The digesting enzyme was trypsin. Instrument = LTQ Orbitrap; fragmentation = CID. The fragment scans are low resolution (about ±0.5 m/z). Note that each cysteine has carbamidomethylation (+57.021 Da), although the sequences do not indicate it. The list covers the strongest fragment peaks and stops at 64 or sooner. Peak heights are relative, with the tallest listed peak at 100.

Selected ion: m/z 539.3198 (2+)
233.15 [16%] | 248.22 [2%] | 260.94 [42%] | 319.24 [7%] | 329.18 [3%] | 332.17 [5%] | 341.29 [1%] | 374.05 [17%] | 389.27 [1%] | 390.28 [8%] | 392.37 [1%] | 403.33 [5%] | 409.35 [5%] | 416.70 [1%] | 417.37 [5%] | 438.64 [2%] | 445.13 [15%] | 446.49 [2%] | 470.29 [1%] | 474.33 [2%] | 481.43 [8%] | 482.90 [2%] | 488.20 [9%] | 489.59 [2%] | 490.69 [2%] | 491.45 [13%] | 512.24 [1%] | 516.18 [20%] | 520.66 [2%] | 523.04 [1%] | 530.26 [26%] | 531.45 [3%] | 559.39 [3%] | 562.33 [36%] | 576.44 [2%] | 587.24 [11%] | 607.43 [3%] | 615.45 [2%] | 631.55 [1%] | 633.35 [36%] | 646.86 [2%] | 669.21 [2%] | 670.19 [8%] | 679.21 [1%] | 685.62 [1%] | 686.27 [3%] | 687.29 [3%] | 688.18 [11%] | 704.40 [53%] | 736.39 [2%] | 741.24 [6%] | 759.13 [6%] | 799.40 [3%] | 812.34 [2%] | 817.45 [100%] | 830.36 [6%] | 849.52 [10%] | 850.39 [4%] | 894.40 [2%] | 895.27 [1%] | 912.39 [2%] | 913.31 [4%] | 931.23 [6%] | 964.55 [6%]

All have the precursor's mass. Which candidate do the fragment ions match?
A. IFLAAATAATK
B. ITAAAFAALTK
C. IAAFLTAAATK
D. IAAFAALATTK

(A)
How many b and y ions match? 20 for A, 5 for B, 12 for C and 7 for D.

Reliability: 99%
Marked peaks:
ion	m/z
a2	233.15
y2	248.22
b2	260.94
y3	319.24
b3	374.05
y4	390.28
y9 2+	409.35
a4	417.37
b4	445.13
a5	488.20
y5	491.45
b5	516.18
precursor-H2O 2+	530.26
y6	562.33
b6	587.24
y7	633.35
b7-H2O	670.19
y8-H2O	686.27
b7	688.18
y8	704.40
b8-H2O	741.24
b8	759.13
y9-H2O	799.40
b9-H2O	812.34
y9	817.45
b9	830.36
b10-H2O	913.31
b10	931.23
y10	964.55